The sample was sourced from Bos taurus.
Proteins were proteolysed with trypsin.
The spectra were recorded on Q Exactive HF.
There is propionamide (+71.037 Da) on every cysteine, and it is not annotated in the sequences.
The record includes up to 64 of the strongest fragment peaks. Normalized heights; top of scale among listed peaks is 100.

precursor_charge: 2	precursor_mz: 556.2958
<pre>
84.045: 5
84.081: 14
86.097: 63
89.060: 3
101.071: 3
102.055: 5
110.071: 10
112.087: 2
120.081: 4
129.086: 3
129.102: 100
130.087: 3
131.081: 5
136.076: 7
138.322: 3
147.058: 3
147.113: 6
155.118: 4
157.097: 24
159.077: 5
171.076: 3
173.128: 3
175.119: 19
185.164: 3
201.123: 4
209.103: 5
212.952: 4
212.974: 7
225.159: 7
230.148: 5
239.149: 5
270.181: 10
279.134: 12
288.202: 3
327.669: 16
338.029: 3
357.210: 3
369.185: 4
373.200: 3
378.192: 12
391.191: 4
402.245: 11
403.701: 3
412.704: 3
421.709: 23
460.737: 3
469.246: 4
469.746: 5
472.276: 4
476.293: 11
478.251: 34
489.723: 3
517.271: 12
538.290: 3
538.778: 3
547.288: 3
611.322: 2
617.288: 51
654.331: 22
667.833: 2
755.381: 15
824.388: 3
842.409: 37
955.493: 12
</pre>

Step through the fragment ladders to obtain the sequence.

Precursor: m/z 556.2958; charge: 2+; neutral mass: 1110.577 Da.

Beginning at water plus a proton (19.018), read the y ions from the C-terminus:
y1 175.119: +156.101 = R
y2 288.202: +113.083 = L/I
y3 402.245: +114.043 = N
y4 517.271: +115.026 = D
y5 654.331: +137.060 = H
y6 755.381: +101.050 = T
y7 842.409: +87.028 = S
y8 955.493: +113.084 = L/I
MH+ minus the last y ion: 156.09 = a gap that fits R, or G + V (order open)

Take a proton (1.007) as the start and read the b series from the N-terminus:
b(n) 157.097: +156.090 = a gap that fits R, or G + V (order open)
b(n) 270.181: +113.084 = L/I
b(n) 357.210: +87.029 = S
b(n) 824.388: +467.178 = an open gap
What is left from the last b ion to MH+ less water: 269.19 = a gap that fits L/I + R (order open)

The steps fix [156.090]LSTHDNLR, where a mass stands for residues that they leave open. Read L as L or I.

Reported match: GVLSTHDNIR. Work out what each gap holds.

- GV: calculated 156.090, observed 156.090
Total: 1110.578 Da calculated, 1110.577 Da from the precursor.

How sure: 99%
Explained peaks: 86.097 (imm(L/I)), 110.071 (imm(H)), 112.087 (imm(R-NH3)), 129.102 (a2), 157.097 (b2), 173.128 (internal-LS-CO), 175.119 (y1), 201.123 (internal-LS), 270.181 (b3), 288.202 (y2), 327.669 (y5++), 357.210 (b4), 369.185 (y6-H2O++), 378.192 (y6++), 402.245 (y3), 421.709 (y7++), 478.251 (y8++), 517.271 (y4), 547.288 (parent-H2O++), 654.331 (y5), 755.381 (y6), 824.388 (b8), 842.409 (y7), 955.493 (y8)